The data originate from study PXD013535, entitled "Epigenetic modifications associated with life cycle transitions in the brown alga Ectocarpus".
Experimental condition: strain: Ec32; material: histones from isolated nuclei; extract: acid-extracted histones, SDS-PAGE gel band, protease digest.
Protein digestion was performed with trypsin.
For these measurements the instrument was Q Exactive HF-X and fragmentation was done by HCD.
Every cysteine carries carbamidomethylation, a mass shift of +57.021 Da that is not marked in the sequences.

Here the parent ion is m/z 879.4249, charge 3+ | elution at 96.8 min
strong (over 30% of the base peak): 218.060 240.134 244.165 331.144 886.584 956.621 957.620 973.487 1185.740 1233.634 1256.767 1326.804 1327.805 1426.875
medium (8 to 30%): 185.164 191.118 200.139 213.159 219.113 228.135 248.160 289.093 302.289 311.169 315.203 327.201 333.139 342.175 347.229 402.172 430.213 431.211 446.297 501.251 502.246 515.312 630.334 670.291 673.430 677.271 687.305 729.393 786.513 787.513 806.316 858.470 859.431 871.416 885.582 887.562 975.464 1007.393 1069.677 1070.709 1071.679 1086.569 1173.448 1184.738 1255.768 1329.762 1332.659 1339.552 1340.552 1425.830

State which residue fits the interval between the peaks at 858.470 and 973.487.
The match is aspartate (D): gap 115.017, residue mass 115.027.

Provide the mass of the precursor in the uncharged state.
2635.253 Da. Working: subtract the proton mass 1.00728 from the m/z, then multiply by 3.

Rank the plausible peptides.
AFEEAEENSPSIVFIDEVDSIAPK
Assignment confidence: 0.99

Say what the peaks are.
191.118 a2, 219.113 b2, 244.165 y2, 315.203 y3, 515.312 y5, 630.334 y6, 677.271 b6, 806.316 b7, 858.470 y8, 973.487 y9, 1007.393 b9, 1086.569 y10, 1173.448 b11-H2O, 1233.634 y11
Probable co-eluting peptide: GCIVAADLAVLNLVVTK/2 at m/z 878.51, with 218.060 b2, 248.160 y2, 331.144 b3, 347.229 y3, 430.213 b4, 446.297 y4, 501.251 b5, 786.513 y7, 1255.768 y12, 1326.804 y13